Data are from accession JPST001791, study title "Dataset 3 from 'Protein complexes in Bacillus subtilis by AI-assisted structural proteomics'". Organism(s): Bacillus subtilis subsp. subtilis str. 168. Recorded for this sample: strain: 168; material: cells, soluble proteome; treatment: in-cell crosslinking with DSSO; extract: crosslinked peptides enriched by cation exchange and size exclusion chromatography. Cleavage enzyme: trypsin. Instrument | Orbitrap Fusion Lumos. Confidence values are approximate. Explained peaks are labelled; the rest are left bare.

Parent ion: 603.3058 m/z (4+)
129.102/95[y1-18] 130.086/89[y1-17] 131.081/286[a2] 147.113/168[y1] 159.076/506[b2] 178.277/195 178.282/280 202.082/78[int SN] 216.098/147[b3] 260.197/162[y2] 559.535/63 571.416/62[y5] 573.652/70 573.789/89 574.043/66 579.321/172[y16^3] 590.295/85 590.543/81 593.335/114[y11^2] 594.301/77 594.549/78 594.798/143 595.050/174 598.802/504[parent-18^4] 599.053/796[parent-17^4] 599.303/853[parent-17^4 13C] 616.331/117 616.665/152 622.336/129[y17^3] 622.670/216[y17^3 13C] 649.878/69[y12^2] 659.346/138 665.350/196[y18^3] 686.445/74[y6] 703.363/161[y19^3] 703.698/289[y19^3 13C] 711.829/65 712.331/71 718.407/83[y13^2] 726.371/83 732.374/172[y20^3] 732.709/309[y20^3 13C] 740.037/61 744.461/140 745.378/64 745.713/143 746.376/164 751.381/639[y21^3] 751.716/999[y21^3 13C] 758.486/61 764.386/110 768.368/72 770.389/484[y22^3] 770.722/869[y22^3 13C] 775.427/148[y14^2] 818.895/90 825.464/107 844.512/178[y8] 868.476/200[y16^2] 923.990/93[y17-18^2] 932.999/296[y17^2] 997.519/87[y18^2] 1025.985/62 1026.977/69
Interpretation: TGGSNEESVNHLFGHSADLVVIK
How sure: near certain, 99%
Formula: C104H164N30O36; Cleavages seen: 16 of 22; Taxon: Bacillus subtilis